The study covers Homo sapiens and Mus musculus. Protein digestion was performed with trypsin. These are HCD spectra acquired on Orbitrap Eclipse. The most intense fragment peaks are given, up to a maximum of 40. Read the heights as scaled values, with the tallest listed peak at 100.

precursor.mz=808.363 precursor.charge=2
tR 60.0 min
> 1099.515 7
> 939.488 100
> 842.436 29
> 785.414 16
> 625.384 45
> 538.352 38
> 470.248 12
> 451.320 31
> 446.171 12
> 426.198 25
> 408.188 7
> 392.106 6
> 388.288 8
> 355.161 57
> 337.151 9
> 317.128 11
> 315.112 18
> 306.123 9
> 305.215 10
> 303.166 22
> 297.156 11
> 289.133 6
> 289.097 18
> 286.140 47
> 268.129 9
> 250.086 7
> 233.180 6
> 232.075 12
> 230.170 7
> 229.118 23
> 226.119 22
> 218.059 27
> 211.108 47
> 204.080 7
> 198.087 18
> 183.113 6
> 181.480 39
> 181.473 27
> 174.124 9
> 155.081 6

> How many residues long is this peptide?
A total of 12 residues.

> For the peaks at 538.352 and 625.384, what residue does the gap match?
A gap of 87.032 fits serine (S), residue mass 87.032.

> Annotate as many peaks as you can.
y1 451.320; y2 538.352; y3 625.384; y4 785.414; y5 842.436; y6 939.488; y6 2+ 470.248; y7 1099.515; b2 229.118; b3 286.140; b4 446.171; b2-H2O 211.108; b3-H2O 268.129; int(PG) 155.081; int(C[Carbamidomethyl]A-CO) 204.080; int(GC[Carbamidomethyl]) 218.059; int(C[Carbamidomethyl]A) 232.075; int(GC[Carbamidomethyl]A) 289.097; int(C[Carbamidomethyl]PG) 315.112; int(VGC[Carbamidomethyl]) 317.128; int(C[Carbamidomethyl]AC[Carbamidomethyl]) 392.106; tag ion 305.215

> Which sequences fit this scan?
1. [Acetyl]-SVGC[Carbamidomethyl]AC[Carbamidomethyl]PGC[Carbamidomethyl]SSK[TMTpro]: 0.99

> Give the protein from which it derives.
LIM domain-binding protein 1 (LDB1, Q86U70, Homo sapiens), residues 2 to 13 (not unique: other genes encoding it, 1).

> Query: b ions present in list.
b2, b3 and b4.

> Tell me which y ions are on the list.
y1, y2, y3, y4, y5, y6 and y7.

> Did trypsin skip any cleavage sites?
It has none.